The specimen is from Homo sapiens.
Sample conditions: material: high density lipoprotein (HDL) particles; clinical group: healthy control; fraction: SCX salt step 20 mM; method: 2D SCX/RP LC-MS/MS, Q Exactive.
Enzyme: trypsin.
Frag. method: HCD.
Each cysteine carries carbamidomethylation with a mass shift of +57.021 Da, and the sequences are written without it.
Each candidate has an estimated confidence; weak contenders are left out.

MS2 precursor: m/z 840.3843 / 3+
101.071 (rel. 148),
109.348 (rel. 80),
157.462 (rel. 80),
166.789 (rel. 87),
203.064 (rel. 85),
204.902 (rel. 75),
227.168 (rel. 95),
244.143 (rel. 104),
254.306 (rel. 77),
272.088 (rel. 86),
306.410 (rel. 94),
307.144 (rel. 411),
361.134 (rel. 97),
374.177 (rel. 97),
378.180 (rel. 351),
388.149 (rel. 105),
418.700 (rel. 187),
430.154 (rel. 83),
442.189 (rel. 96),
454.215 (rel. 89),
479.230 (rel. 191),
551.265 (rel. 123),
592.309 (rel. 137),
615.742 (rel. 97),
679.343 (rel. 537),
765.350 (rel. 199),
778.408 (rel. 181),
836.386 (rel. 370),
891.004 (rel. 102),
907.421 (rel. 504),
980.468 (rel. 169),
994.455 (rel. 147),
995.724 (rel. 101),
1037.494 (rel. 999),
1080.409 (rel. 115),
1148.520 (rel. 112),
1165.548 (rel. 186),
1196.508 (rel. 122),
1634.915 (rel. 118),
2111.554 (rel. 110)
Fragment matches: [(307.144, "y2"), (378.180, "y3"), (479.230, "y4"), (592.309, "y5"), (679.343, "y6"), (778.408, "y7"), (980.468, "y9"), (1037.494, "y10"), (1165.548, "y11"), (765.350, "b7"), (836.386, "b8"), (418.700, "b8^2"), (907.421, "b9"), (454.215, "b9^2"), (994.455, "b10"), (1196.508, "b12"), (1148.520, "y11-NH3"), (374.177, "b7-H2O^2"), (203.064, "internal-SD"), (361.134, "internal-ASSD"), (101.071, "imm(Q)")]
Peptide: [Carbamyl]-KGGSYTQAASSDSAQGSDVSLTACK
Estimated confidence: 0.99
PTMs: carbamylation on the N-terminus
Molecular formula: C100H163N31O43S
Monoisotopic mass: 2518.1242 Da
Mass error: +2.7 ppm
From protein: HLA class I histocompatibility antigen, A alpha chain (HLA-A, P04439)
Protein's organism: Homo sapiens
Precursor neutral mass: 2518.131 Da